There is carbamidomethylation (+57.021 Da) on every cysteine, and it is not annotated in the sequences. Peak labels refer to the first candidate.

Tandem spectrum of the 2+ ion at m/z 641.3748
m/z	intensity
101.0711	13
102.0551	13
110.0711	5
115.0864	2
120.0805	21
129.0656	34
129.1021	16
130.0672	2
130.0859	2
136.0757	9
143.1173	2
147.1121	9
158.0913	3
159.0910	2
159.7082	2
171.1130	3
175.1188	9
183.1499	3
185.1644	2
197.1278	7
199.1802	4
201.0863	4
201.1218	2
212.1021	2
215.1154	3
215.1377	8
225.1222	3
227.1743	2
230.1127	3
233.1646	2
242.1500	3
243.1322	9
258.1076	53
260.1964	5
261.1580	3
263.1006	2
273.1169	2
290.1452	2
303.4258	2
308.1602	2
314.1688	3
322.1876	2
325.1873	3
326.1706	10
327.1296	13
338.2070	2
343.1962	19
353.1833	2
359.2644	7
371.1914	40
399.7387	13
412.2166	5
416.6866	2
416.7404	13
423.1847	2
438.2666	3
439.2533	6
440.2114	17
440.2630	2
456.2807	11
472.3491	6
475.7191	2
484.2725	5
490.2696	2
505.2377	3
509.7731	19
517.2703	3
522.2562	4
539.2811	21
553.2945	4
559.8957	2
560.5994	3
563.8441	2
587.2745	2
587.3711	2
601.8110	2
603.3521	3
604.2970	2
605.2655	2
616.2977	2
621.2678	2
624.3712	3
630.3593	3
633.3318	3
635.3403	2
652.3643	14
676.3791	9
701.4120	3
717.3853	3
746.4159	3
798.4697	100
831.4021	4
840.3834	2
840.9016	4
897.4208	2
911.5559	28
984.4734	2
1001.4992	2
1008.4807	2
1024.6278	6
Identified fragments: [(147.1121, "y1+"), (260.1964, "y2+"), (359.2644, "y3+"), (472.3491, "y4+"), (587.3711, "y5+"), (701.4120, "y6+"), (798.4697, "y7+"), (399.7387, "y7++"), (911.5559, "y8+"), (456.2807, "y8++"), (1024.6278, "y9+"), (129.0656, "b2+"), (258.1076, "b3+"), (371.1914, "b4+"), (484.2725, "b5+"), (129.1021, "y1-H2O+"), (130.0859, "y1-NH3+"), (353.1833, "b4-H2O+"), (101.0711, "a2+"), (230.1127, "a3+"), (343.1962, "a4+"), (199.1802, "int(IL-CO)"), (201.0863, "int(AE)"), (212.1021, "int(PN)"), (215.1377, "int(EI-CO)"), (225.1222, "int(EI-H2O)"), (227.1743, "int(IL)"), (243.1322, "int(EI)"), (314.1688, "int(AEI)"), (325.1873, "int(LPN)"), (327.1296, "int(PND)"), (438.2666, "int(ILPN)"), (440.2114, "int(LPND)"), (539.2811, "int(PNDIV)"), (652.3643, "int(PNDIVI)"), (102.0551, "Imm-E"), (130.0672, "b2+ 13C")]
Peptide call: GAEILPNDIVIK - confident
Chemical formula: C58H100N14O18; Mass error: +0.8 ppm; Neutral mass: 1280.735 Da; Stretches of unproven order: G1-A2

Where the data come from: Species of origin: Bacillus atrophaeus ATCC 9372. Proteins were subjected to digestion with trypsin. Instrument of acquisition: Q Exactive HF.